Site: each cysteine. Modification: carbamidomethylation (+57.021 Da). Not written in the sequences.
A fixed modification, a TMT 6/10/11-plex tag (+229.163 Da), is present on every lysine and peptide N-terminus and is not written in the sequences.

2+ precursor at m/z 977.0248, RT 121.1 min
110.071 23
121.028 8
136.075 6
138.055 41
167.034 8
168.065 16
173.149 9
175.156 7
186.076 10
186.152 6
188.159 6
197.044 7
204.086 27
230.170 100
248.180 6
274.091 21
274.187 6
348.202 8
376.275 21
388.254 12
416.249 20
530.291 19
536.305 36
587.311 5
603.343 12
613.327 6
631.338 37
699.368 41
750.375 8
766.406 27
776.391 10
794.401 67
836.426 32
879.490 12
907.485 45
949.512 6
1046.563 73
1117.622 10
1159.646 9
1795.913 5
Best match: WNTYIPLHYCK
Confidence: near certain, 99%
Modifications: only the fixed ones; Chemical formula: C87[13C]8H139N19[15N]2O21S; Calculated monoisotopic mass: 1952.0384 Da; Matched intensity: 76%; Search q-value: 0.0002; Protein: Starch-binding domain-containing protein 1 (Stbd1, Q8C7E7); Protein positions: 273-283; Protein's organism: Mus musculus; Neutral mass: 1952.035 Da
Labelled peaks: 110.071 imm H, 136.075 imm Y, 230.170 tag ion, 348.202 internal PLH, 376.275 y1, 388.254 a1, 416.249 b1, 530.291 b2, 536.305 y2, 603.343 a3, 613.327 b3-18, 631.338 b3, 699.368 y3, 766.406 a4, 776.391 b4-18, 794.401 b4, 836.426 y4, 879.490 a5, 907.485 b5, 949.512 y5, 1046.563 y6, 1117.622 b7, 1159.646 y7

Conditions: Sample: Mus musculus. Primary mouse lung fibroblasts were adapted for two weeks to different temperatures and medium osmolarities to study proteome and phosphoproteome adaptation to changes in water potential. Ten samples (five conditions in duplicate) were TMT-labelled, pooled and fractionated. Sample conditions: material: primary lung fibroblasts; tmt channels: control, hypoosmotic, hyperosmotic, low temperature, high temperature (duplicates) mixed in one run. The proteins underwent trypsin digestion. Acquired on Q Exactive with HCD.